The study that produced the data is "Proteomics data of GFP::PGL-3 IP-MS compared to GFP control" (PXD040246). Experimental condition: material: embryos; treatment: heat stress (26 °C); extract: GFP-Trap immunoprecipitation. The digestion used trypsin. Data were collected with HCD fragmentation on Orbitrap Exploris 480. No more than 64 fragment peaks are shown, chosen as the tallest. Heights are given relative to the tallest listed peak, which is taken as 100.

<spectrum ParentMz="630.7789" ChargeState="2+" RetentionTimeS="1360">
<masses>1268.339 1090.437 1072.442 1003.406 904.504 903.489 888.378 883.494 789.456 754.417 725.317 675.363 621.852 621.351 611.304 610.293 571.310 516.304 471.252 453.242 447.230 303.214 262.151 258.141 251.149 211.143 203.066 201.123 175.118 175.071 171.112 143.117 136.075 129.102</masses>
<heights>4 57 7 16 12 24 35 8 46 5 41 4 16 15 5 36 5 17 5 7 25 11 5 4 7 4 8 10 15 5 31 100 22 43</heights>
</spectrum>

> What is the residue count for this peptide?
Length: 11 residues.

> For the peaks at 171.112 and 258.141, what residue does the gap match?
The gap equals 87.029 and corresponds to serine (S), which has a residue mass of 87.032.

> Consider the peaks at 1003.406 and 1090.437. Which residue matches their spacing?
A gap of 87.031 fits serine (S), residue mass 87.032.

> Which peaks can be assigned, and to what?
y1 +R 175.118
y2 +S 262.151
y4 +GQ 447.230
y5 +Y 610.293
y6 +D 725.317
y7 +Y 888.378
y8 +D 1003.406
y9 +S 1090.437
b2 +GI 171.112
b3 +S 258.141
a2 143.117
internal-SD-CO 175.071
internal-IS 201.123
internal-SD 203.066
imm. Y 136.075

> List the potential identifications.
GISDYDYGQSR
Confidence: 99%
Runners-up: n/a

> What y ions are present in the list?
y1, y2, y4, y5, y6, y7, y8 and y9.